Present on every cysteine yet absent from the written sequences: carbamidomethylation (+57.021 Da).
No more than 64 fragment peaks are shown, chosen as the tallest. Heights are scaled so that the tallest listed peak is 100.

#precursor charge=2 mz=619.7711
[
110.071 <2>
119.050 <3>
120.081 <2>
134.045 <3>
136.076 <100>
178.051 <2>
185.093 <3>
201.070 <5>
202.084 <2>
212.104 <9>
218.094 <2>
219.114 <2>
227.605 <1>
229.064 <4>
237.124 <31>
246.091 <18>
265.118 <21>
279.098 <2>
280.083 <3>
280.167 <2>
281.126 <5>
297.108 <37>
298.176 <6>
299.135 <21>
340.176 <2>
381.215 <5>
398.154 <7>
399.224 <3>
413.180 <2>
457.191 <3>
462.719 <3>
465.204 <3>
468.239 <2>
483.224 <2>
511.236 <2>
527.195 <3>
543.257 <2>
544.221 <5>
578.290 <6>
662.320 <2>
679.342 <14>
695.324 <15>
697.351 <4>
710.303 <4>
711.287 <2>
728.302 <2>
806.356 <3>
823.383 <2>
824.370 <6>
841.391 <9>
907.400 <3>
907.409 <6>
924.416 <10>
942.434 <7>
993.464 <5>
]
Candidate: MNPNSPSITYD (0.99)
Elemental formula: C52H79N13O20S; Mass error: -0.7 ppm; Intensity explained: 82%; Bonds covered: 7 of 10; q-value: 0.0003; Protein match: Enhancer of rudimentary homolog (ERH, P84090); Location: 43-53; Species: Homo sapiens; Measured neutral mass: 1237.528 Da; Cleavage: one end was not made by the enzyme
Assignments:
ion	m/z
y(1)	134.045
y(2)	297.108
y(3)	398.154
y(4)	511.236
y(6)	695.324
y(9)	993.464
b(2)	246.091
b(4)	457.191
b(5)	544.221
b(7)	728.302
b(8)	841.391
b(9)	942.434
y(2)-H2O	279.098
b(2)-NH3	229.064
b(5)-NH3	527.195
b(7)-H2O	710.303
b(7)-NH3	711.287
b(8)-H2O	823.383
b(8)-NH3	824.370
b(9)-H2O	924.416
a(2)	218.094
internal-SP	185.093
internal-NS	202.084
internal-NP	212.104
internal-TY-CO	237.124
internal-TY	265.118
internal-PSI-H2O	280.167
internal-PNS-H2O	281.126
internal-PSI	298.176
internal-PNS	299.135
internal-PSIT	399.224
internal-NPNS	413.180
immonium Y	136.076

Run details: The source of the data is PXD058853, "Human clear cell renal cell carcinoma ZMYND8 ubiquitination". The sample analysed here came from Homo sapiens. The study asks how the ubiquitin ligase adaptor SPOP modifies ZMYND8 in clear cell renal cell carcinoma and drives mTOR inhibitor resistance. For this dataset, tagged ZMYND8 was co-expressed with ubiquitin and SPOP in 293T cells and immunopurified (anti-HA or anti-Flag) to map ubiquitination sites. The digesting enzyme was trypsin. Mass spectrometer: LTQ Orbitrap Elite. Charge deconvolution was applied to those fragments whose charge was readable.